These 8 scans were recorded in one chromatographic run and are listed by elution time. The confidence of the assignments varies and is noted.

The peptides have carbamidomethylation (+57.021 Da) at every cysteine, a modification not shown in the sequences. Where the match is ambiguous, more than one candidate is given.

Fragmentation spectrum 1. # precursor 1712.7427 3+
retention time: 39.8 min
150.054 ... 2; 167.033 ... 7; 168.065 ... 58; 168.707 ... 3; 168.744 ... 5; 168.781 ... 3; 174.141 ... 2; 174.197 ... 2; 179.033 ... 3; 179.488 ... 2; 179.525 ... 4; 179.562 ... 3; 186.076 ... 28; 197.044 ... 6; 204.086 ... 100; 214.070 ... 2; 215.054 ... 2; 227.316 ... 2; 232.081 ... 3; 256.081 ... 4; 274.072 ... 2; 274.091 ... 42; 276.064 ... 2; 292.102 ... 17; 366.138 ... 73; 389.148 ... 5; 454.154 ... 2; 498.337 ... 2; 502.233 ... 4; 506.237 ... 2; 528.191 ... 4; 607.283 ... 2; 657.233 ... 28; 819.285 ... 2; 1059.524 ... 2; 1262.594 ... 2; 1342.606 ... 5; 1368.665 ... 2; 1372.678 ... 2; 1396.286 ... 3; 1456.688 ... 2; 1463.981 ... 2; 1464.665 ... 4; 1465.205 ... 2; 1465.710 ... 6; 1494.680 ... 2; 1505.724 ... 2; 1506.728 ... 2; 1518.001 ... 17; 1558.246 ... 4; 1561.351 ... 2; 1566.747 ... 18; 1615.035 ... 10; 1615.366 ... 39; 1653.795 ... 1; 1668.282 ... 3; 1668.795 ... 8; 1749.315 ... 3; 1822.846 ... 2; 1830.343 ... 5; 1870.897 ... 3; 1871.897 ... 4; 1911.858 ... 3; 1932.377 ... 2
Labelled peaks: 168.065 -> HexNAc-2H2O; 186.076 -> HexNAc-H2O; 204.086 -> HexNAc; 274.091 -> NeuAc-H2O; 276.064 -> internal CD; 292.102 -> NeuAc; 366.138 -> HexHexNAc; 389.148 -> b3; 502.233 -> b4; 506.237 -> y4; 528.191 -> Hex2HexNAc; 607.283 -> y5; 657.233 -> HexHexNAcNeuAc; 1059.524 -> y9; 1368.665 -> b12; 1465.205 -> Y0^2; 1465.710 -> Y0^2 isotope; 1505.724 -> b13; 1506.728 -> b13 isotope; 1566.747 -> Y1^2; 1668.282 -> Y2^2; 1668.795 -> Y2^2 isotope; 1749.315 -> Y3^2; 1830.343 -> Y4^2; 1870.897 -> b16; 1871.897 -> b16 isotope
Call: ICDLLVANNHFAHFFAPQN[+2204.7724]LTNMNK via the M+2 peak
Reliability: fairly confident
Modifications: an N-glycan of composition HexNAc4Hex5NeuAc2 on N19; Cleavages seen: 7 of 24; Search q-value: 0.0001; Order taken from the database: I1-D3, L5-A12, F14-A16, P17-L20, N22-K25

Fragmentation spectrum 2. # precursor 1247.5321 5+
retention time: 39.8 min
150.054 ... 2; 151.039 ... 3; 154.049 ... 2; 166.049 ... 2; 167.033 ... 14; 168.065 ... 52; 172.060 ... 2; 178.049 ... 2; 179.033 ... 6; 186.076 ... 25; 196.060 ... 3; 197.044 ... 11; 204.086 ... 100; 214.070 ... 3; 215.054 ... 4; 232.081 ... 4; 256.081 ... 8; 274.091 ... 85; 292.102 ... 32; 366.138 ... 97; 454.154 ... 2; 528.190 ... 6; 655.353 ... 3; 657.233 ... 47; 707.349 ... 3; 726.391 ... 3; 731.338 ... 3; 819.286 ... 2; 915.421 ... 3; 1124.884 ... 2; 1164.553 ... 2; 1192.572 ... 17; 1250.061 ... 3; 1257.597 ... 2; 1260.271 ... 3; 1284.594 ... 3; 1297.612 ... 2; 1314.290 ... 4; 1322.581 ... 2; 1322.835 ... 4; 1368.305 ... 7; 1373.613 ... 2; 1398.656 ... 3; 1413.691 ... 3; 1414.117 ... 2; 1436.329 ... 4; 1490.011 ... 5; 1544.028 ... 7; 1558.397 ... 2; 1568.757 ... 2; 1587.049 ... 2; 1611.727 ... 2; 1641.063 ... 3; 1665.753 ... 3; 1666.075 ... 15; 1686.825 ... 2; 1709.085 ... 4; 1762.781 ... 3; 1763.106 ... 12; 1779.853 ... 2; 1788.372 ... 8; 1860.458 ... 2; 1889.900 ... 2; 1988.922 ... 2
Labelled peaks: 168.065 -> HexNAc-2H2O; 186.076 -> HexNAc-H2O; 204.086 -> HexNAc; 274.091 -> NeuAc-H2O; 292.102 -> NeuAc; 366.138 -> HexHexNAc; 528.190 -> Hex2HexNAc; 655.353 -> b6; 657.233 -> HexHexNAcNeuAc; 707.349 -> y12^2; 726.391 -> b7; 731.338 -> y6; 915.421 -> y8; 1124.884 -> Y0^3; 1192.572 -> Y1^3; 1257.597 -> y10; 1260.271 -> Y2^3; 1314.290 -> Y3^3; 1368.305 -> Y4^3; 1413.691 -> y12; 1686.825 -> Y0^2; 1889.900 -> Y2^2
Call: FSLLGHASISCTVEN[+2861.0001]ETIGVWRPSPPTCEK
Reliability: fairly confident
Modifications: an N-glycan of composition HexNAc5Hex6NeuAc3 on N15; Cleavages seen: 6 of 29; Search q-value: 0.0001; Order taken from the database: F1-H6, S8-I18, G19-V20, W21-R22, P23-S24, P25-K30

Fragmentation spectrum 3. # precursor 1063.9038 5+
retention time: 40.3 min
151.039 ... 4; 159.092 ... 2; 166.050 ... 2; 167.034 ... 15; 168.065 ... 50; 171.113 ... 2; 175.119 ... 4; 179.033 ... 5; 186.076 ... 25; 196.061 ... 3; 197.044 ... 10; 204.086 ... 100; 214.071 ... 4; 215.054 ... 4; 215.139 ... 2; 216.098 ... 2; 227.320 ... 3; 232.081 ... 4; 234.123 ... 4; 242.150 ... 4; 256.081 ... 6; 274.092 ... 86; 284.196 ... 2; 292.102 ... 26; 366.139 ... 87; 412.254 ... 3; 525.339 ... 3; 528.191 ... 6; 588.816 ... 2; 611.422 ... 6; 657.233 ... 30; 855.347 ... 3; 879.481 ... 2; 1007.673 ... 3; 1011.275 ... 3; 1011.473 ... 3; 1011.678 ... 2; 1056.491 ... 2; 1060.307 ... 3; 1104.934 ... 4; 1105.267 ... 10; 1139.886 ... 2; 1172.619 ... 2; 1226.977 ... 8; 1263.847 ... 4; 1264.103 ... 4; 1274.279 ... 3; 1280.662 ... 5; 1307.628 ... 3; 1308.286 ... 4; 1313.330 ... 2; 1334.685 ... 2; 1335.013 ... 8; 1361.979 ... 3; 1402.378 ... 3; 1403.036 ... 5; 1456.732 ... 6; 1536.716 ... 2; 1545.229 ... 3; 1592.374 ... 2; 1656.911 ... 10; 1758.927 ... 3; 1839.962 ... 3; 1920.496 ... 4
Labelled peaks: 168.065 -> HexNAc-2H2O; 171.113 -> b2; 175.119 -> y1; 186.076 -> HexNAc-H2O; 204.086 -> HexNAc; 215.139 -> internal TL; 216.098 -> internal AGS; 242.150 -> internal LQ; 274.092 -> NeuAc-H2O; 284.196 -> b3; 292.102 -> NeuAc; 366.139 -> HexHexNAc; 412.254 -> b4; 525.339 -> b5; 528.191 -> Hex2HexNAc; 611.422 -> y5; 657.233 -> HexHexNAcNeuAc; 1104.934 -> Y1^3; 1105.267 -> Y1^3 isotope; 1172.619 -> Y2^3; 1280.662 -> Y4^3; 1334.685 -> Y5^3; 1335.013 -> Y5^3 isotope; 1920.496 -> Y4^2
Call: AVLQLNEEGVDTAGSTGVTLN[+2204.7724]LTSKPIILR via the M+1 peak
Reliability: fairly confident
Modifications: an N-glycan of composition HexNAc4Hex5NeuAc2 on N21; Cleavages seen: 6 of 29; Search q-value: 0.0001; Order taken from the database: A1-V2, N6-K25, P26-L29

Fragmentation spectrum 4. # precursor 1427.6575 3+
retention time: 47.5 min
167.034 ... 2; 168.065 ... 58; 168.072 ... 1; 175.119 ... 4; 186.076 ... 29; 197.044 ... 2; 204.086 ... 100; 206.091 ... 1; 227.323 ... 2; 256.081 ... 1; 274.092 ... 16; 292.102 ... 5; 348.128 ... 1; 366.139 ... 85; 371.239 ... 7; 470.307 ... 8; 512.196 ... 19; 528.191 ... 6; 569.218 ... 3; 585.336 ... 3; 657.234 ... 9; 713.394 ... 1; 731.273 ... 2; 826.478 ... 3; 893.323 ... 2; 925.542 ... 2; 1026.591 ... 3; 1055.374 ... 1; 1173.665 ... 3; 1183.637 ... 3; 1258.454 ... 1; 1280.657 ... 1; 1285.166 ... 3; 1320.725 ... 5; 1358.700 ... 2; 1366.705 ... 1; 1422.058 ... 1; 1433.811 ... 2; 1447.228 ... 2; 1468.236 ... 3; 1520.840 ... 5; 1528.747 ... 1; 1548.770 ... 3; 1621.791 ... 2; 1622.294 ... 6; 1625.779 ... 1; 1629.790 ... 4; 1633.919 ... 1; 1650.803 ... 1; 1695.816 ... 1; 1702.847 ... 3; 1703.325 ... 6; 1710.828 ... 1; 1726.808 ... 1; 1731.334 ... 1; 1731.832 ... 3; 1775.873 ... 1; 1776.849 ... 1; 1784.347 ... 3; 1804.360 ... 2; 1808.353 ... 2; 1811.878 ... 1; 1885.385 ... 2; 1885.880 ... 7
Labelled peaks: 168.065 -> HexNAc-2H2O; 175.119 -> y1; 186.076 -> HexNAc-H2O; 204.086 -> HexNAc; 366.139 -> HexHexNAc; 371.239 -> y3; 470.307 -> y4; 512.196 -> HexHexNAcFuc; 528.191 -> Hex2HexNAc; 585.336 -> y5; 713.394 -> y6; 826.478 -> y7; 925.542 -> y8; 1026.591 -> y9; 1173.665 -> y10; 1183.637 -> Y1^2; 1285.166 -> Y2^2; 1320.725 -> y11; 1433.811 -> y12; 1447.228 -> Y4^2; 1520.840 -> y13; 1633.919 -> y14
Call: VSNQTLSLFFTVLQDVPVR carrying about 2118 Da of N-glycan of unsettled composition
Reliability: fairly confident

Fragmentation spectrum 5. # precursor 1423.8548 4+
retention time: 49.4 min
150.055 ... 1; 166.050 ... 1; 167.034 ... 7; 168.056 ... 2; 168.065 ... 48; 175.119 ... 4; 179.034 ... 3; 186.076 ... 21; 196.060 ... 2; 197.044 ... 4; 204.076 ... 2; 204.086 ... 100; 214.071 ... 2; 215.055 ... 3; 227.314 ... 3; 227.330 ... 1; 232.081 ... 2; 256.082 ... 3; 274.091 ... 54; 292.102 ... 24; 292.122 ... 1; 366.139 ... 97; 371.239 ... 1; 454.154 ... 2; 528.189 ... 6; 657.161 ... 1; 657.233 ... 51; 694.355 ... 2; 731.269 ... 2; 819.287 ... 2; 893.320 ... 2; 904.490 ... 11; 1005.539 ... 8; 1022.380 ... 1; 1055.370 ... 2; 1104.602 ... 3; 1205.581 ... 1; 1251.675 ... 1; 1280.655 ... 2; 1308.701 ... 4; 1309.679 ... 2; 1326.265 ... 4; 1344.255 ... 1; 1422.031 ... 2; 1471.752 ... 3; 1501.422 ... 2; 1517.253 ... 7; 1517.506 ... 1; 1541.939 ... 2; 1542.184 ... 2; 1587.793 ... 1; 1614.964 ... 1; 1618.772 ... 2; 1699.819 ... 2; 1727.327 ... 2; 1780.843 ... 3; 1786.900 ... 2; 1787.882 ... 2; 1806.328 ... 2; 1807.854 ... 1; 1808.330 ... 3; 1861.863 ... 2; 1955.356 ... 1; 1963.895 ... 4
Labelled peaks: 168.065 -> HexNAc-2H2O; 175.119 -> y1; 186.076 -> HexNAc-H2O; 204.086 -> HexNAc; 274.091 -> NeuAc-H2O; 292.102 -> NeuAc; 366.139 -> HexHexNAc; 528.189 -> Hex2HexNAc; 657.233 -> HexHexNAcNeuAc; 694.355 -> y6; 904.490 -> y8; 1005.539 -> y9; 1104.602 -> y10; 1251.675 -> y11; 1308.701 -> y12; 1471.752 -> y13; 1517.253 -> Y1^2; 1618.772 -> Y2^2; 1699.819 -> Y3^2; 1780.843 -> Y4^2; 1786.900 -> y16; 1807.854 -> b17-18; 1861.863 -> Y5^2
Call: AN[+2861.0001]LSSQALQMSLDYGFVTPLTSMSIR via the M+1 peak
Reliability: fairly confident
Modifications: an N-glycan of composition HexNAc5Hex6NeuAc3 on N2; Cleavages seen: 9 of 25; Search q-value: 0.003; Order taken from the database: A1-M10, S11-D13, P19-L20, T21-I25

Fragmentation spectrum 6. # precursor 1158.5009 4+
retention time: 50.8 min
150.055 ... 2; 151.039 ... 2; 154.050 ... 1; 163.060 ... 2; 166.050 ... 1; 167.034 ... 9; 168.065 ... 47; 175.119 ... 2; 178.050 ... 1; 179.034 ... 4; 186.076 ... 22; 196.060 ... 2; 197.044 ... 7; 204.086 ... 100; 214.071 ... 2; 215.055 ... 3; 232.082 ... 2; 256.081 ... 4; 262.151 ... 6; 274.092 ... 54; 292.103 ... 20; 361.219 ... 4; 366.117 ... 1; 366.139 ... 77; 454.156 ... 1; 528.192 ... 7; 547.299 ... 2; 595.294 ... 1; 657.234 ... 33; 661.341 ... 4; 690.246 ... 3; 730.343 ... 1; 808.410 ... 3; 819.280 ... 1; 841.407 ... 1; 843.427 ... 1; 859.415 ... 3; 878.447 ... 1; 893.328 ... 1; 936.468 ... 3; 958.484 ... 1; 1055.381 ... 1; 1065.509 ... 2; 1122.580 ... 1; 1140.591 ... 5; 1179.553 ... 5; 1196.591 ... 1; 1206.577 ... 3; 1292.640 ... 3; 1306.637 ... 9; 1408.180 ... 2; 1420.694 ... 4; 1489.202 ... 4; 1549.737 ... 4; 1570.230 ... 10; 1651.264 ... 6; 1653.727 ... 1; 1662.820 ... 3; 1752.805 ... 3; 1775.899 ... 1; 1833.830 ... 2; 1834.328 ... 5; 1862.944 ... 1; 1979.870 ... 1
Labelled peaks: 168.065 -> HexNAc-2H2O; 175.119 -> y1; 186.076 -> HexNAc-H2O; 204.086 -> HexNAc; 262.151 -> y2; 274.092 -> NeuAc-H2O; 292.103 -> NeuAc; 361.219 -> y3; 366.139 -> HexHexNAc; 528.192 -> Hex2HexNAc; 547.299 -> y4; 657.234 -> HexHexNAcNeuAc; 661.341 -> y5; 730.343 -> b7-17; 808.410 -> y6; 843.427 -> b8-17; 936.468 -> y7; 1065.509 -> y8; 1179.553 -> y9; 1292.640 -> y10; 1306.637 -> Y1^2; 1408.180 -> Y2^2; 1420.694 -> y11; 1489.202 -> Y3^2; 1549.737 -> y12; 1570.230 -> Y4^2; 1651.264 -> Y5^2; 1662.820 -> y13; 1775.899 -> y14; 1862.944 -> y15
Call: MLNTSSLLEQLNEQFNWVSR, glycosylated (about 2222 Da of glycan, composition uncertain)
Reliability: fairly confident

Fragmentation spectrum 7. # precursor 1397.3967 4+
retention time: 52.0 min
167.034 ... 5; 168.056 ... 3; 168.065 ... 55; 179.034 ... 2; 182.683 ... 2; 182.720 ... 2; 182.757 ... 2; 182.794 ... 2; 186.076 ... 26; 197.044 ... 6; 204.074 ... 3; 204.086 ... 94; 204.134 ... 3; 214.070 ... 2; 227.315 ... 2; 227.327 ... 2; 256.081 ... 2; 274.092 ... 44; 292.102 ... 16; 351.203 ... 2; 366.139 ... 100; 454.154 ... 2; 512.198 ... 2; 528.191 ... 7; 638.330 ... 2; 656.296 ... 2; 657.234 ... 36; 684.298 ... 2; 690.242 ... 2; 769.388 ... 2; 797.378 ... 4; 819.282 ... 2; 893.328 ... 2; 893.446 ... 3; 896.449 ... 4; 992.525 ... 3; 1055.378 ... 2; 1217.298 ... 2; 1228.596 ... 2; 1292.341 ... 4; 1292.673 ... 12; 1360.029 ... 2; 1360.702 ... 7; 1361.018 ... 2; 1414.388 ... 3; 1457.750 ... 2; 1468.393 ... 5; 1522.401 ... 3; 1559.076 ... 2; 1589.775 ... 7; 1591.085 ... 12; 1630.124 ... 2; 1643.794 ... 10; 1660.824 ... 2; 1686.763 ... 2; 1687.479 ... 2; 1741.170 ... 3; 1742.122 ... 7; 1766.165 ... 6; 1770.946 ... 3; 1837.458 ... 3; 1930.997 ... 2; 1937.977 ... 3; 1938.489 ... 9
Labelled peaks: 168.065 -> HexNAc-2H2O; 186.076 -> HexNAc-H2O; 204.086 -> HexNAc; 204.134 -> y2; 351.203 -> y3; 366.139 -> HexHexNAc; 512.198 -> HexHexNAcFuc; 528.191 -> Hex2HexNAc; 638.330 -> y5; 656.296 -> a7; 684.298 -> b7; 769.388 -> a8; 797.378 -> b8; 896.449 -> b9; 1228.596 -> y10; 1292.341 -> Y1^3; 1292.673 -> Y1^3 isotope; 1360.029 -> Y2^3; 1457.750 -> b14; 1937.977 -> Y1^2; 1938.489 -> Y1^2 isotope
Call: VEGSSSHLVTFTVLPLEIGLHNINFSLETWFGK, glycosylated (about 1915 Da of glycan, composition uncertain)
Reliability: fairly confident

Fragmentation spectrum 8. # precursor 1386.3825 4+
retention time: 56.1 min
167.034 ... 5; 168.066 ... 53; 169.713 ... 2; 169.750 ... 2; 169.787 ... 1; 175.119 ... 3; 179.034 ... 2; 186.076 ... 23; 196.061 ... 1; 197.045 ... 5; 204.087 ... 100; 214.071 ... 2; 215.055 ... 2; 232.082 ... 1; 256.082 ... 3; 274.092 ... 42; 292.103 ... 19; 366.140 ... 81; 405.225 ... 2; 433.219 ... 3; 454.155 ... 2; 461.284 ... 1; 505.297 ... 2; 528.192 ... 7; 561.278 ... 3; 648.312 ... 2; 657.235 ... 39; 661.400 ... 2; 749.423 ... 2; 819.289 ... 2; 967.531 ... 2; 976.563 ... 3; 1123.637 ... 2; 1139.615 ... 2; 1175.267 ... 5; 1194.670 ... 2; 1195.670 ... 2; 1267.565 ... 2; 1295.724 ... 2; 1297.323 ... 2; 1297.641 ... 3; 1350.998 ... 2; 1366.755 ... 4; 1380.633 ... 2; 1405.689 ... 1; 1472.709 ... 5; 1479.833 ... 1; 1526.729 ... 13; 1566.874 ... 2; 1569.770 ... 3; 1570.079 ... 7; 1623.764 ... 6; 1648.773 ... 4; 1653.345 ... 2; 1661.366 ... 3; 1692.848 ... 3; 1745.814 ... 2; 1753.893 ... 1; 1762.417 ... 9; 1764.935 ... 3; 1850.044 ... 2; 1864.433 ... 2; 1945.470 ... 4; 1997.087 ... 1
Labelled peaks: none made
Call: not identified

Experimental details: Sample conditions: material: plasma. Proteins were subjected to digestion with trypsin. Fragmentation = HCD.